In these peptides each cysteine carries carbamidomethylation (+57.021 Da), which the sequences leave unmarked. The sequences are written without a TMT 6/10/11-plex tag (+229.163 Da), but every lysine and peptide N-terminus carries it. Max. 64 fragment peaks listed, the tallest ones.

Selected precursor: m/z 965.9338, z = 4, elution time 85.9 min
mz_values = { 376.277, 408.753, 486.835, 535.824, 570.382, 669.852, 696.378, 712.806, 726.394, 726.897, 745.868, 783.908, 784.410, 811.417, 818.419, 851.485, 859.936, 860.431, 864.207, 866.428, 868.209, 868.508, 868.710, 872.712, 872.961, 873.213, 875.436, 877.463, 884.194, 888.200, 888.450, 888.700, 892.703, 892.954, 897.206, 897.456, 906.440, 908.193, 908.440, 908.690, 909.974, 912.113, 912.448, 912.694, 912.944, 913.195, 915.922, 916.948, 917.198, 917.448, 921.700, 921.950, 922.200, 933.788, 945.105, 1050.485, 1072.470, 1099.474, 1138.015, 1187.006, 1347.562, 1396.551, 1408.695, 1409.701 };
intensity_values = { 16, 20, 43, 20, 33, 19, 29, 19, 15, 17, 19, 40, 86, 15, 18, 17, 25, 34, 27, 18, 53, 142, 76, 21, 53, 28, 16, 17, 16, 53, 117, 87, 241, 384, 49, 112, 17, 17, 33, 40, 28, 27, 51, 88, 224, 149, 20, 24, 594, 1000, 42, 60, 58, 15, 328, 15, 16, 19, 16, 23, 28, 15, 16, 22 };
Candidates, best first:
1) NKDETYEIDS(+79.97)T(+79.97)VENDS(+79.97)HDGS(+79.97)LKK (prob. 0.90)
PTMs: phosphorylation on S10, phosphorylation on T11, phosphorylation on S16 and phosphorylation on S20
Formula: C140[13C]16H254N34[15N]4O66P4
Explained intensity: 5%
Bonds covered: 6 of 22
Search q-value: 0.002
Taxon: Plasmodium falciparum
Order not shown by the fragments: N1-D3, E4-E7, S10-D18, G19-K22
Peak assignments:
486.835 → y5-H3PO4++
783.908 → b9++
696.378 → y8-H3PO4++
535.824 → y5++
408.753 → b3++
669.852 → b7++
818.419 → b10-H3PO4++
726.897 → b8++ 13C
376.277 → y1
875.436 → y11-H3PO4++
726.394 → b8++

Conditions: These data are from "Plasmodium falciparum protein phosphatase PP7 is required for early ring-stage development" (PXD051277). The biological material was derived from Plasmodium falciparum 3D7. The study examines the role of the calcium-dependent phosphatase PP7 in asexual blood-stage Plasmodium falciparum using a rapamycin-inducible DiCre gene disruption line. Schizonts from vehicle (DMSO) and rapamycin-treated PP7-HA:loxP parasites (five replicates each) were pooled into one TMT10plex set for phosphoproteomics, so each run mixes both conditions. Sample conditions: strain: 3D7 DiCre PP7-HA:loxP; material: schizonts (saponin-lysed parasite pellet); medium: RPMI 1640 with Albumax II in human erythrocytes; extract: SMOAC phosphopeptide enrichment, basic reversed-phase fractionation; tmt channels: vehicle (DMSO) vs rapamycin-induced PP7 disruption, 5 each; fraction: fraction 4. Proteolytic enzyme: trypsin. Note that the data were acquired on Orbitrap Eclipse with CID fragmentation.